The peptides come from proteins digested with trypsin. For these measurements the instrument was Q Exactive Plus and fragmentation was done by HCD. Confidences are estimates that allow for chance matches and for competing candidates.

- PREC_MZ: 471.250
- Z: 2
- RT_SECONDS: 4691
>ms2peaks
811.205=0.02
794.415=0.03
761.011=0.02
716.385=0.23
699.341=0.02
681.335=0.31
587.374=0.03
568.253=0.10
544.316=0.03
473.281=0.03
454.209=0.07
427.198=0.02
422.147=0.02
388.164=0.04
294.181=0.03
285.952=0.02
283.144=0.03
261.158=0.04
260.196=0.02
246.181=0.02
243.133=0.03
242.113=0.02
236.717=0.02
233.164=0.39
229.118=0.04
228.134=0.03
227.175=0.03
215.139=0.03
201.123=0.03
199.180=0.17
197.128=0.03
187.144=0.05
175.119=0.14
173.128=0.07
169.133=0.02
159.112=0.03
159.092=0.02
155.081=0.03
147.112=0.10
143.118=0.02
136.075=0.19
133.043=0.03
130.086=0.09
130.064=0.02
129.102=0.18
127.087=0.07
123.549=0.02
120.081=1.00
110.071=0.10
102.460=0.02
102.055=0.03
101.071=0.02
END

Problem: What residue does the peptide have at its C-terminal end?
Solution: Lysine, symbol K.

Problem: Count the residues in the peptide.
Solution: A total of 7 residues.

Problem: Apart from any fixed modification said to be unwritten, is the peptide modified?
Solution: Yes, specifically carbamidomethylation on C5.

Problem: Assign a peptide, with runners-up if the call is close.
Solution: FIINC(cam)FK (prob. 99%)

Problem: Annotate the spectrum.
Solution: 120.081 is imm. F, 129.102 is y1-H2O+, 130.086 is y1-NH3+, 133.043 is imm. C(cam), 147.112 is y1+, 199.180 is internal-II-CO, 227.175 is internal-II, 228.134 is internal-IN, 233.164 is a2+, 261.158 is b2+, 294.181 is y2+, 388.164 is internal-INC(cam), 422.147 is internal-NC(cam)F, 454.209 is y3+, 568.253 is y4+, 681.335 is y5+, 794.415 is y6+

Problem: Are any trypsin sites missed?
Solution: No, none.